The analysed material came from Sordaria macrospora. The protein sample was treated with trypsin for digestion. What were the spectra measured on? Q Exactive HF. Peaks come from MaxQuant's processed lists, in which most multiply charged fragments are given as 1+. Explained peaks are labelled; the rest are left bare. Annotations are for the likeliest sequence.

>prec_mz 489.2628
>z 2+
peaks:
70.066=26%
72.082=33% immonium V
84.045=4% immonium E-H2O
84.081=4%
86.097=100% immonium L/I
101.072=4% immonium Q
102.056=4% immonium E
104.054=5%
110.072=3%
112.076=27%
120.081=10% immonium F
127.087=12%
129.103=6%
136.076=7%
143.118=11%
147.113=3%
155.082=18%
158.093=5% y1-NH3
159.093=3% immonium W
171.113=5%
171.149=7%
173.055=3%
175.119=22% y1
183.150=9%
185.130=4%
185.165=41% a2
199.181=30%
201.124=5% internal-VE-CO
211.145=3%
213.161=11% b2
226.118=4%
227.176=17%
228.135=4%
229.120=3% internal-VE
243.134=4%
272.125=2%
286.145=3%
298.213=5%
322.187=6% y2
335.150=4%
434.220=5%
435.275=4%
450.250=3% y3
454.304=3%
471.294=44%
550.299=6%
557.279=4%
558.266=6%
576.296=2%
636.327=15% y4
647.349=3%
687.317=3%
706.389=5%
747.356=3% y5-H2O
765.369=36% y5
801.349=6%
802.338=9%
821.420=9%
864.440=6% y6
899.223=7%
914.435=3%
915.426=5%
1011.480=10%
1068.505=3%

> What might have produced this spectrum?
LVEWQFR, probability 99%

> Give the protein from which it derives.
Uncharacterized protein (SMACR_01282, A0A8S8ZXI4), residues 359 to 365.

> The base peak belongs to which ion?
m/z 86.097 corresponds to immonium L/I, i.e. the immonium ion of leucine or isoleucine.